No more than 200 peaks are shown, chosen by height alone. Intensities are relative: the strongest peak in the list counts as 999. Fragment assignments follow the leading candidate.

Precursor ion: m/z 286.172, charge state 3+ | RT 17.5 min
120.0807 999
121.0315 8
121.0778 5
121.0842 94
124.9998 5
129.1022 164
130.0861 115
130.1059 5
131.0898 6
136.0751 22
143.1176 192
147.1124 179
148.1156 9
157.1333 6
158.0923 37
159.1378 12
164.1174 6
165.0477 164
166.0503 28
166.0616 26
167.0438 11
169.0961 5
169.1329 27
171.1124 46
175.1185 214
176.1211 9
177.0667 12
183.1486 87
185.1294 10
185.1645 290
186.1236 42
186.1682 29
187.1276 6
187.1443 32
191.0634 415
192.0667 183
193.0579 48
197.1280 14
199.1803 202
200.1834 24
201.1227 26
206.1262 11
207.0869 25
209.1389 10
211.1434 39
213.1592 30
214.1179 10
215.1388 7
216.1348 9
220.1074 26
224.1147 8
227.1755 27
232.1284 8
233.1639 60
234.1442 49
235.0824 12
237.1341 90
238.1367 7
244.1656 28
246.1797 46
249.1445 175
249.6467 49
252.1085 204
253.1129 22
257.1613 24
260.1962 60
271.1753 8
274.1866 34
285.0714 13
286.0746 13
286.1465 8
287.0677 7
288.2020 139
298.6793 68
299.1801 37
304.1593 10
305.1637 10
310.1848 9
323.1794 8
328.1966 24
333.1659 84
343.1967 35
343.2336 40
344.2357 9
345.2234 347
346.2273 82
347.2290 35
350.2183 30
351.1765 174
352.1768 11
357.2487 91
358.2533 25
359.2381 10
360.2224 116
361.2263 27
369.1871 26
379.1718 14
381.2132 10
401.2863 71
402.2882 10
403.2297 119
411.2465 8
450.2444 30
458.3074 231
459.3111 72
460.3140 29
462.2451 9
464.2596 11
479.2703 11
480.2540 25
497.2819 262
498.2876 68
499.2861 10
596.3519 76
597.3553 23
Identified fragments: 147.1124 (y1 +K); 246.1797 (y2 +V); 596.3519 (y5 +VHN); 298.6793 (y5^2); 360.2224 (b3 +FLV); 497.2819 (b4 +H); 249.1445 (b4^2); 129.1022 (y1-18); 130.0861 (y1-17); 343.1967 (y3-17); 480.2540 (y4-17); 479.2703 (b4-18); 233.1639 (a2); 350.2183 (internal LVH); 351.1765 (internal VHN); 450.2444 (internal VHNV); 464.2596 (internal LVHN); 120.0807 (F immonium); 121.0842 (F immonium+i); 130.1059 (y1-18+i); 131.0898 (y1-17+i); 148.1156 (y1+i); 249.6467 (b4^2+i); 299.1801 (y5^2+i); 352.1768 (internal VHN+i); 361.2263 (b3+i); 498.2876 (b4+i); 499.2861 (b4+2i); 597.3553 (y5+i)
Assignment: FLVHNVK, almost certain, 99%
PTMs: none | Calculated mass: 855.4967 Da | Bonds covered: 5 of 6 | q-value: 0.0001 | Protein: Large ribosomal subunit protein eL32 (RPL32, P62910) | Neutral mass: 855.494 Da | Stretches of unproven order: F1-L2

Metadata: Sample source (organism): Homo sapiens. The protease used was trypsin. MS2 spectra: HCD, acquired on LTQ Orbitrap Elite.